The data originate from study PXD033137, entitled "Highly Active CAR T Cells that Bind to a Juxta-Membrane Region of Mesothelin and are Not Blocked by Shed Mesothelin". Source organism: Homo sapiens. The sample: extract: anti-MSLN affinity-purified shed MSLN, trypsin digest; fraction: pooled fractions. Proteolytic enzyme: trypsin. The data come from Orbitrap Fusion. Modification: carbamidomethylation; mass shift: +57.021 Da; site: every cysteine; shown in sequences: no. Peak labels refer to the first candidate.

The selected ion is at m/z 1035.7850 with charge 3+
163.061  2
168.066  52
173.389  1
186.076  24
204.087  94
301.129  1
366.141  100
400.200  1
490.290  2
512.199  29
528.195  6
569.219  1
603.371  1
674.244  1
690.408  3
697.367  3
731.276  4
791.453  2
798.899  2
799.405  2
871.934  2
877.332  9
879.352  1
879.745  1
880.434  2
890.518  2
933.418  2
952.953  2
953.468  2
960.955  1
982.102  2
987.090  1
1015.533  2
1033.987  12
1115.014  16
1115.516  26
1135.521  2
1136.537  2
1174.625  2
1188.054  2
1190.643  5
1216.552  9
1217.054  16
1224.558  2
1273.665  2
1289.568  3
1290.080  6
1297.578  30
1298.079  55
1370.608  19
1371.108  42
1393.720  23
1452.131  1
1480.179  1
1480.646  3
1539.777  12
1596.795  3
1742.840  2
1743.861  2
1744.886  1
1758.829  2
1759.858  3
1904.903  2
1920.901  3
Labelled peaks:
490.29 → y4
603.37 → y5 +L
690.41 → y6 +S
791.45 → y7 +T
890.52 → y8 +V
301.13 → b2 +WN
400.20 → b3 +V
168.07 → oxonium HexNAc-2H2O
186.08 → oxonium HexNAc-H2O
204.09 → oxonium HexNAc
366.14 → oxonium HexHexNAc
512.20 → oxonium HexHexNAcFuc
528.20 → oxonium Hex2HexNAc
697.37 → Y1(2+)
798.90 → Y2(2+)
871.93 → Y2+Fuc(2+)
960.96 → Y4(2+)
1190.64 → Y0
1393.72 → Y1
1539.78 → Y1+Fuc
1596.80 → Y2
1742.84 → Y2+Fuc
1758.83 → Y3
1920.90 → Y4
799.41 → Y2(2+) iso1
Top hit: WNVTSLETLK plus an N-glycan near 1915 Da; its composition is open
Est. probability: 90%
Runners-up: none in contention
Measured neutral mass: 3104.333 Da